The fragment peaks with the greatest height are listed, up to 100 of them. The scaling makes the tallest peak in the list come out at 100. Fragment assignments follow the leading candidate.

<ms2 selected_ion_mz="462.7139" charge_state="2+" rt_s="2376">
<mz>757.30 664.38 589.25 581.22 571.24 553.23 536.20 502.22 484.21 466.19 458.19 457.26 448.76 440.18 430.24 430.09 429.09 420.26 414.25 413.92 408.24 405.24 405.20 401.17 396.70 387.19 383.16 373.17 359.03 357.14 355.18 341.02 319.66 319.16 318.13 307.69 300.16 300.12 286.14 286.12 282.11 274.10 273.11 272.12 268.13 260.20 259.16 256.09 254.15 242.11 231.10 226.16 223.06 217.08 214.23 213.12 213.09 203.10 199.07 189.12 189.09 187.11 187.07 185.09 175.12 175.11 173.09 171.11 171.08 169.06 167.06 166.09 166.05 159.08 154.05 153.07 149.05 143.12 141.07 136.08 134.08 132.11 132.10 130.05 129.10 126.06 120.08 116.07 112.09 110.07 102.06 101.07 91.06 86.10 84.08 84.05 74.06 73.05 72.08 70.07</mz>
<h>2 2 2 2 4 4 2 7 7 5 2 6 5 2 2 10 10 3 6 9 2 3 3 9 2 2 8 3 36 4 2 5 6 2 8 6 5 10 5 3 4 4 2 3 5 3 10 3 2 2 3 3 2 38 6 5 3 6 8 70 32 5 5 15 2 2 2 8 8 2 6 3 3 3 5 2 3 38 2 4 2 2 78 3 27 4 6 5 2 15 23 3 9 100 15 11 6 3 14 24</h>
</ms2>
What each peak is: T immonium 74.06, E-H2O immonium 84.05, L/I immonium 86.10, E immonium 102.06, y1 132.10, internal EG-CO 159.08, internal EG-H2O 169.06, y2-H2O 171.11, internal TT-CO 175.11, internal TT-H2O 185.09, internal EG 187.07, a2 189.09, y2 189.12, b2-H2O 199.07, internal TT 203.10, internal ET-H2O 213.09, b2 217.08, internal ET 231.10, internal SEG-H2O 256.09, internal SEG 274.10, b3-H2O 300.12, y3-H2O 300.16, b3 318.13, y4-H2O 387.19, b4-H2O 401.17, y4 405.20, b5-H2O 502.22, b6-H2O 589.25
Sequence: SETTTSEGL [high, 99%]
Molecular formula: C36H61N9O19
Precursor mass error: +5.3 ppm
Backbone bonds with an ion: 5 of 8
Protein match: KAT8 regulatory NSL complex subunit 1 (KANSL1, Q7Z3B3)
Protein's organism: Homo sapiens
Measured neutral mass: 923.413 Da
Stretches of unproven order: S1-E2, S6-E7

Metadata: The sample was taken from Homo sapiens. Recorded for this sample: strain: HAP1; material: cultured cells; extract: HLA class I immunopeptides (W6/32 immunoprecipitation). No protease was added before measurement. Instrument: Q Exactive HF, HCD.